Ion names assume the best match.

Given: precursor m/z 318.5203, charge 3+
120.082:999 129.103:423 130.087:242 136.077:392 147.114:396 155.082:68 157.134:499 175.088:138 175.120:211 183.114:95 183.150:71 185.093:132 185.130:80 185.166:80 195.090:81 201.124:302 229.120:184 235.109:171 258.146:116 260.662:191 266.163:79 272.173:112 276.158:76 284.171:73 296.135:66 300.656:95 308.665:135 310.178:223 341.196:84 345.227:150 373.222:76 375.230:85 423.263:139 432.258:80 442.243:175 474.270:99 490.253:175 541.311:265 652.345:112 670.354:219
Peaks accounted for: y(1) +K 147.114; y(2) +H 284.171; y(3) +G 341.196; y(4) +T 442.243; y(5) +V 541.311; y(6) +E 670.354; b(2) +AI 185.130; y(1)-H2O 129.103; y(1)-NH3 130.087; y(2)-H2O 266.163; y(6)-H2O 652.345; a(2) 157.134; VTG internal 258.146; TGH internal 296.135
Candidate sequences:
* AIVEVTGHK, probability 0.99
PTMs: none | Theoretical neutral mass: 952.5342 Da | Precursor mass error: +5.1 ppm | Explained intensity: 38% | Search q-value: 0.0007 | Order not fixed by the main ion series: A1-I2

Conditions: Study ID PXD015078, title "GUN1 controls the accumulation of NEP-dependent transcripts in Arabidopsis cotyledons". Species: Arabidopsis thaliana. The digestion used trypsin. Run on Q Exactive.